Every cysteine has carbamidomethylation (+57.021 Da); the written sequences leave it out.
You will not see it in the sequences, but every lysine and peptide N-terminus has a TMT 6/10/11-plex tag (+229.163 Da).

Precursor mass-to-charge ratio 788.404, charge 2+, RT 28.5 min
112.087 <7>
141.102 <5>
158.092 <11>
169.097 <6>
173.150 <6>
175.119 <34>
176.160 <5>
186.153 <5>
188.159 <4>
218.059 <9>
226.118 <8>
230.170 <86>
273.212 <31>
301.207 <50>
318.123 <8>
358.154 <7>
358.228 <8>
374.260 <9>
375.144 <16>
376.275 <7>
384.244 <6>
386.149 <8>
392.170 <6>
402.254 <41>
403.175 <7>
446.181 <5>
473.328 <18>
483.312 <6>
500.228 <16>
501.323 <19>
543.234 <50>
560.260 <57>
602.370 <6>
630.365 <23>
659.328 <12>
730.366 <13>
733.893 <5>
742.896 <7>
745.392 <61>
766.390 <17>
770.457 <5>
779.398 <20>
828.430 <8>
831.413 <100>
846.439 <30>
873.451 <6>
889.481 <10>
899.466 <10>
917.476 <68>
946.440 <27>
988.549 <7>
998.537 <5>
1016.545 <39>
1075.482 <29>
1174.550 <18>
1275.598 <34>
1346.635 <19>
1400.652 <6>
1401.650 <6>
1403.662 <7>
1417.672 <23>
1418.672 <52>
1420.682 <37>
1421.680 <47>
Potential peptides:
  ATVEDTAVPAGCR [firm, 99%]
Formula: C62[13C]4H111N18[15N]O23S
Calculated mass: 1574.7925 Da
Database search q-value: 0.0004
Fragment assignments:
112.087 <7> (immonium R-NH3)
141.102 <5> (int PA-CO)
158.092 <11> (y1-NH3)
169.097 <6> (int PA)
173.150 <6> (?)
175.119 <34> (y1)
176.160 <5> (?)
186.153 <5> (?)
188.159 <4> (?)
218.059 <9> (int GC)
226.118 <8> (int PAG)
230.170 <86> (whole tag)
273.212 <31> (a1)
301.207 <50> (b1)
318.123 <8> (y2-NH3)
358.154 <7> (?)
358.228 <8> (?)
374.260 <9> (a2)
375.144 <16> (y3-NH3)
376.275 <7> (?)
384.244 <6> (b2-H2O)
386.149 <8> (int PAGC)
392.170 <6> (y3)
402.254 <41> (b2)
403.175 <7> (?)
446.181 <5> (y4-NH3)
473.328 <18> (a3)
483.312 <6> (b3-H2O)
500.228 <16> (?)
501.323 <19> (b3)
543.234 <50> (y5-NH3)
560.260 <57> (y5)
602.370 <6> (a4)
630.365 <23> (b4)
659.328 <12> (y6)
730.366 <13> (y7)
733.893 <5> (?)
742.896 <7> (?)
745.392 <61> (b5)
766.390 <17> (?)
770.457 <5> (?)
779.398 <20> (precursor-H2O++)
828.430 <8> (b6-H2O)
831.413 <100> (y8)
846.439 <30> (b6)
873.451 <6> (?)
889.481 <10> (a7)
899.466 <10> (b7-H2O)
917.476 <68> (b7)
946.440 <27> (y9)
988.549 <7> (a8)
998.537 <5> (b8-H2O)
1016.545 <39> (b8)
1075.482 <29> (y10)
1174.550 <18> (y11)
1275.598 <34> (y12)
1346.635 <19> (?)
1400.652 <6> (?)
1401.650 <6> (?)
1403.662 <7> (?)
1417.672 <23> (?)
1418.672 <52> (?)
1420.682 <37> (?)
1421.680 <47> (?)

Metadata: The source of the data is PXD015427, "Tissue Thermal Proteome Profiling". The biological source of the sample is Rattus norvegicus. The sample was digested using trypsin. Instrument = Q Exactive; fragmentation = HCD.